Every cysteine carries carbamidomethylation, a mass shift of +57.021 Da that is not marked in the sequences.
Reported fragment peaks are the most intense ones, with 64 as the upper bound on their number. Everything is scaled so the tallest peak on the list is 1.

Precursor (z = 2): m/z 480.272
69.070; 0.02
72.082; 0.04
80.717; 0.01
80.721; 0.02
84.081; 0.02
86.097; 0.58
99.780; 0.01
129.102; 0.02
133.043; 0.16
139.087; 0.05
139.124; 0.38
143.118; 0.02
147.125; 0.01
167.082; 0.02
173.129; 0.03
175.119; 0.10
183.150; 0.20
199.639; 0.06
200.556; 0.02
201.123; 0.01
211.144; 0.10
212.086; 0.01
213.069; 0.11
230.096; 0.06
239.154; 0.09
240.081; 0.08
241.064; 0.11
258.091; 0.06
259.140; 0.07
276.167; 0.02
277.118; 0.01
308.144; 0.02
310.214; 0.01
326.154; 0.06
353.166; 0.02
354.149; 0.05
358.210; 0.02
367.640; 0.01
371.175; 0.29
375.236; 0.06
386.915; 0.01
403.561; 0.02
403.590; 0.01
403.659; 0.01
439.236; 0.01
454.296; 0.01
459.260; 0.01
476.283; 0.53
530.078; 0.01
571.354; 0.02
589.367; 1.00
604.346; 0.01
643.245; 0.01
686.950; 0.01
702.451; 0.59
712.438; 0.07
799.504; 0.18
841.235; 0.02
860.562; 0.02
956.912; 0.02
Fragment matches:
| m/z | ion |
|---|---|
| 175.119 | y1 +R |
| 276.167 | y2 +T |
| 375.236 | y3 +V |
| 476.283 | y4 +T |
| 589.367 | y5 +L |
| 702.451 | y6 +I |
| 799.504 | y7 +P |
| 258.091 | b2 +CP |
| 371.175 | b3 +I |
| 259.140 | y2-NH3 |
| 358.210 | y3-NH3 |
| 459.260 | y4-NH3 |
| 571.354 | y5-H2O |
| 240.081 | b2-H2O |
| 353.166 | b3-H2O |
| 133.043 | a1 |
| 230.096 | a2 |
| 173.129 | int(TV-CO) |
| 183.150 | int(PI-CO) |
| 201.123 | int(TV) |
| 211.144 | int(PI) |
| 72.082 | imm(V) |
| 86.097 | imm(L/I) |
Best hit: CPILTVTR (confidence 99%)
Calculated mass: 958.5270 Da
Share of listed intensity explained: 76%
Cleavages seen: 7 of 7
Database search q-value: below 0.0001
Species: Schistosoma mansoni
Observed mass: 958.529 Da

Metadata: Biological source: Schistosoma mansoni. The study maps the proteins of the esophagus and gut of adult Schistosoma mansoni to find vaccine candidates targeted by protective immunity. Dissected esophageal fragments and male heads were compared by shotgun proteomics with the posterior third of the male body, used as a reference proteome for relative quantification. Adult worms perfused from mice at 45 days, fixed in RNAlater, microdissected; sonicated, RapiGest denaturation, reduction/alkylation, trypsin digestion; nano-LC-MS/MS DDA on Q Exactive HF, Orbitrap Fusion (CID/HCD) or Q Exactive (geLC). Sample conditions: material: esophageal fragment; time: adult, 45 days after mouse infection. Digestion: trypsin.